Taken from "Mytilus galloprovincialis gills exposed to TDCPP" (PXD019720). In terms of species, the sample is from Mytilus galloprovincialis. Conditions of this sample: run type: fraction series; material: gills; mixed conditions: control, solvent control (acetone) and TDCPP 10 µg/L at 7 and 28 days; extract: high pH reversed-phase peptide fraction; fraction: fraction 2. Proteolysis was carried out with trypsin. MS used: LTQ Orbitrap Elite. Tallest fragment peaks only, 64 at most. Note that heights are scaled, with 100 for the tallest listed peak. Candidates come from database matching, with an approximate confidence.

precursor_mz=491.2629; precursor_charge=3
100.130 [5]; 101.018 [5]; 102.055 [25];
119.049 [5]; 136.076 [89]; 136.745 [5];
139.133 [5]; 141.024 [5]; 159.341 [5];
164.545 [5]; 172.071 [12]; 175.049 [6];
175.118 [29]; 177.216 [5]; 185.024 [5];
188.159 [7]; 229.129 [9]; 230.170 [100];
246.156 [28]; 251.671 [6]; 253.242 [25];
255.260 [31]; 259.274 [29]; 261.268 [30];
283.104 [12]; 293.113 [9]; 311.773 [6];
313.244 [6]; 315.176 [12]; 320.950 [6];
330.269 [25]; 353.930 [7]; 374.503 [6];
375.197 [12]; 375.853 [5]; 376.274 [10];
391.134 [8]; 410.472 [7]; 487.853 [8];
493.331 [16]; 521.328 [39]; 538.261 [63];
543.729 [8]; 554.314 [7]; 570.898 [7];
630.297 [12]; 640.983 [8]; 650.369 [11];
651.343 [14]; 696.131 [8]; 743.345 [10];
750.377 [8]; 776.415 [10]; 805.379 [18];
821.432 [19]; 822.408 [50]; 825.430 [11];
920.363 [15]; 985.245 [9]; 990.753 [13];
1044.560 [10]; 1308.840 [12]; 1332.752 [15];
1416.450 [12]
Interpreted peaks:
230.170	tag ion
136.076	imm(Y)
538.261	y4
822.408	y7
521.328	b2
175.118	y1
246.156	y2
102.055	imm(E)
330.269	a1
821.432	b5
805.379	y7-NH3
493.331	a2
651.343	y5
375.197	y3
172.071	internal GN
650.369	b3
293.113	internal YE
229.129	y2-NH3
Shortlist:
1. K[+229.1629]YEGNLYEAR | good
Mods: a TMT 6/10/11-plex tag on K1 | Calculated mass: 1470.7670 Da | Precursor error: -0.1 ppm | Bonds covered: 7 of 9 | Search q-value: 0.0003 | From protein: Myosin heavy chain (MGAL_10B062845, A0A8B6EPW8) | Residues: 714-723 | Protein's organism: Mytilus galloprovincialis | Observed mass: 1470.767 Da